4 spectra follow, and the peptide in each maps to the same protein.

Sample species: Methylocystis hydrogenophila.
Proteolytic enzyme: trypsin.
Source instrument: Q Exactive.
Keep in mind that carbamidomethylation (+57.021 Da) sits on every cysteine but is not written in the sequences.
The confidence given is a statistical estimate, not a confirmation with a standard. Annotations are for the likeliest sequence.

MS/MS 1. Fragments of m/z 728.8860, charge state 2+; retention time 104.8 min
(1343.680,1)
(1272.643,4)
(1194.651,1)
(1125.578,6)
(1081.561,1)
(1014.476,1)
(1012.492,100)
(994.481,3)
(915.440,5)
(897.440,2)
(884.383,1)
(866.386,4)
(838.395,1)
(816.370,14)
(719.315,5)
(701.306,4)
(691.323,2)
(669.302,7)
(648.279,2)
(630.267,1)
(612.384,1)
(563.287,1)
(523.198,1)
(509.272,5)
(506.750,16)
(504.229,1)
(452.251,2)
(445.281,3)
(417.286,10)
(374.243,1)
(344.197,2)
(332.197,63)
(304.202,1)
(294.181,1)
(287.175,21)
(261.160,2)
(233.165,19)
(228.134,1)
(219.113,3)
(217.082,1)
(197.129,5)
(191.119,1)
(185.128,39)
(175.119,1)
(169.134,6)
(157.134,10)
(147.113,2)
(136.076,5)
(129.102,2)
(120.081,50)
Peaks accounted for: 147.113 is y1 +K | 294.181 is y2 +F | 452.251 is y4 +SA | 509.272 is y5 +G | 669.302 is y6 +C | 816.370 is y7 +F | 915.440 is y8 +V | 1012.492 is y9 +P | 506.750 is y9^2 | 1125.578 is y10 +I | 563.287 is y10^2 | 1272.643 is y11 +F | 1343.680 is y12 +A | 185.128 is b2 +IA | 332.197 is b3 +F | 445.281 is b4 +I | 129.102 is y1-H2O | 994.481 is y9-H2O | 157.134 is a2 | 304.202 is a3 | 417.286 is a4 | 169.134 is internal-PV-CO | 191.119 is internal-AF-CO | 197.129 is internal-PV | 219.113 is internal-AF | 233.165 is internal-FI-CO | 261.160 is internal-FI | 344.197 is internal-PVF | 504.229 is internal-PVFC | 648.279 is internal-PVFCGS | 120.081 is F immonium
Call: IAFIPVFCGSAFK
Reliability: 0.99

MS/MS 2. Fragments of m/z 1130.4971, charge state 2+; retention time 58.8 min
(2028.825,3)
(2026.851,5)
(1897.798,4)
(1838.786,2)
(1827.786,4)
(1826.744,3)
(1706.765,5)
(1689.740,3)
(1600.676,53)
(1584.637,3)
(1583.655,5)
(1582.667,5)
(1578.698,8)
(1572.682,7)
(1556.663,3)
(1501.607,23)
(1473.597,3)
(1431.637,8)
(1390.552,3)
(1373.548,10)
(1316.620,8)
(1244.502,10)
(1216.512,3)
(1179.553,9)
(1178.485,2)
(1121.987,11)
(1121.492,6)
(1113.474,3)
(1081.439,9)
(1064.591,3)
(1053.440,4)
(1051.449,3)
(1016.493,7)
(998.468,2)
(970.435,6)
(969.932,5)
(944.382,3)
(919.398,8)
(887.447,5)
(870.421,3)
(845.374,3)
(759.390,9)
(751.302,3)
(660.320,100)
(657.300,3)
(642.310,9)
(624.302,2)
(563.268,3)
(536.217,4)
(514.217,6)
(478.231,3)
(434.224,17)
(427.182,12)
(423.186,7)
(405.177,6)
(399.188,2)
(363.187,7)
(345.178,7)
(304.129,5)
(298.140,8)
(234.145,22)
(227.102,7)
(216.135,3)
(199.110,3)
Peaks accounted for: 234.145 is y2 +SK | 363.187 is y3 +E | 434.224 is y4 +A | 563.268 is y5 +E | 660.320 is y6 +P | 759.390 is y7 +V | 887.447 is y8 +Q | 1016.493 is y9 +E | 1179.553 is y10 +Y | 1316.620 is y11 +H | 1431.637 is y12 +D | 1578.698 is y13 +F | 1706.765 is y14 +Q | 919.398 is y15^2 +M | 969.932 is y16^2 +T | 423.186 is b4 | 944.382 is b8 | 1081.439 is b9 +H | 1244.502 is b10 +Y | 1373.548 is b11 +E | 1501.607 is b12 +Q | 751.302 is b12^2 | 1600.676 is b13 +V | 1897.798 is b16 +PEA | 2026.851 is b17 +E | 216.135 is y2-H2O | 345.178 is y3-H2O | 642.310 is y6-H2O | 870.421 is y8-NH3 | 998.468 is y9-H2O | 1689.740 is y14-NH3 | 845.374 is y14-NH3^2 | 304.129 is b3-H2O | 405.177 is b4-H2O | 536.217 is b5-H2O | 1582.667 is b13-H2O | 1583.655 is b13-NH3 | 1053.440 is a9 | 1216.512 is a10 | 1572.682 is a13 | 1121.492 is prec-H2O^2 | 1121.987 is prec-NH3^2 | 199.110 is internal-PE-CO | 227.102 is internal-PE | 298.140 is internal-PEA | 427.182 is internal-PEAE | 514.217 is internal-PEAES | 970.435 is y16^2 iso1
Call: ASYTMQFDHYEQVPEAESK
Reliability: 0.99

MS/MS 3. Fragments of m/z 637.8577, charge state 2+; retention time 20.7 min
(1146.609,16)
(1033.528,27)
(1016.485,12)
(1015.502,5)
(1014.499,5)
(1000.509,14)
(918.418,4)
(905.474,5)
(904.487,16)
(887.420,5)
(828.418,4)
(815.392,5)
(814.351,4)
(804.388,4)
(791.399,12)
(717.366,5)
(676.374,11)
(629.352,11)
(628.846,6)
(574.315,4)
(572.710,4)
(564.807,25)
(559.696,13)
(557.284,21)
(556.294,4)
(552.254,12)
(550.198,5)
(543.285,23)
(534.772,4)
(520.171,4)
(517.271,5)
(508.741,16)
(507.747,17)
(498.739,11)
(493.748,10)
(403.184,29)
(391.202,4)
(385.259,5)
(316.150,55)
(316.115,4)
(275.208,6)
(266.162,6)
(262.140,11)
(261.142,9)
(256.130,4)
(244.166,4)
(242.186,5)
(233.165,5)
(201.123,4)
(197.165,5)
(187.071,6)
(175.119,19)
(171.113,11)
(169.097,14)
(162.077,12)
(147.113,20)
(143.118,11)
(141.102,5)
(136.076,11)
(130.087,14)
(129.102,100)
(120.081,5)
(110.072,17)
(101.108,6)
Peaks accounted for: 147.113 is y1 +K | 275.208 is y2 +K | 676.374 is y5 +YTH | 791.399 is y6 +D | 904.487 is y7 +I | 1033.528 is y8 +E | 517.271 is y8^2 | 1146.609 is y9 +L | 242.186 is b2 +KL | 1000.509 is b8 | 564.807 is b9^2 +K | 129.102 is y1-H2O | 130.087 is y1-NH3 | 1015.502 is y8-H2O | 1016.485 is y8-NH3 | 556.294 is b9-NH3^2 | 101.108 is a1 | 628.846 is prec-H2O^2 | 629.352 is prec-NH3^2 | 110.072 is H immonium | 136.076 is Y immonium
Call: KLEIDYTHKK
Reliability: 0.99

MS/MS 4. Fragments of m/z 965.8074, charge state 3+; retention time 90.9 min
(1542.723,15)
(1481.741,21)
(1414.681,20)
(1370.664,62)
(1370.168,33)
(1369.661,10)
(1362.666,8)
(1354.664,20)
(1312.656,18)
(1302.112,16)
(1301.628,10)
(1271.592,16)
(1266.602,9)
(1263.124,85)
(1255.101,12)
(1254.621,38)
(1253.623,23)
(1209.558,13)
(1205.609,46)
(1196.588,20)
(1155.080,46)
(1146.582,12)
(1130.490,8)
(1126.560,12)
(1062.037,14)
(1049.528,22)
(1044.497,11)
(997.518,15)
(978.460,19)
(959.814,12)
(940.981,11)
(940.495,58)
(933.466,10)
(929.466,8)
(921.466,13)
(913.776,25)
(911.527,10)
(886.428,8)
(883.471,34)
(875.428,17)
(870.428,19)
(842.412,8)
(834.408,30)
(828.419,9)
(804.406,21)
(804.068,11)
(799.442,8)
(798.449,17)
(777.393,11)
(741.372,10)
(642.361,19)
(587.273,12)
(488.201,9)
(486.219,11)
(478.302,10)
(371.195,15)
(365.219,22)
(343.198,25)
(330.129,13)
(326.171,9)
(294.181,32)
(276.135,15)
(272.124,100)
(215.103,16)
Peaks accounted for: 294.181 is y2 +FK | 365.219 is y3 +A | 478.302 is y4 +L | 940.495 is y8 | 1271.592 is y11 +DSE | 1481.741 is y13 +PL | 741.372 is y13^2 | 883.471 is y15^2 +RK | 940.981 is y16^2 +D | 997.518 is y17^2 +L | 1062.037 is y18^2 +E | 1126.560 is y19^2 +E | 1155.080 is y20^2 +G | 1205.609 is y21^2 +T | 1263.124 is y22^2 +D | 1312.656 is y23^2 +V | 1370.168 is y24^2 +D | 913.776 is y24^3 | 272.124 is b3 +GVD | 371.195 is b4 +V | 486.219 is b5 +D | 587.273 is b6 +T | 1130.490 is b11 | 1414.681 is b13 +RK | 870.428 is b16^2 +PLD | 978.460 is b18^2 +SE | 1209.558 is b22^2 | 1301.628 is b24^2 +LA | 1146.582 is y20-NH3^2 | 1196.588 is y21-H2O^2 | 1254.621 is y22-NH3^2 | 804.406 is b15-NH3^2 | 343.198 is a4 | 959.814 is prec-H2O^3 | 215.103 is internal-VD | 326.171 is internal-PLD | 330.129 is internal-DVD | 1370.664 is y24^2 iso1
Call: GVDVDTGEELDRKPLDSEPFSMLAFK
Reliability: 0.99

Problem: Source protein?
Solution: Elongation factor G (fusA, A0A3G8M7C7, Methylocystis rosea).

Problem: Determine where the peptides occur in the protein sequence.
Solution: IAFIPVFCGSAFK (252-264), GVDVDTGEELDRKPLDSEPFSMLAFK (290-315), KLEIDYTHKK (489-498), ASYTMQFDHYEQVPEAESK (666-684).

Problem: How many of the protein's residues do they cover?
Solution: Covered: 68 of 691 residues = 10%.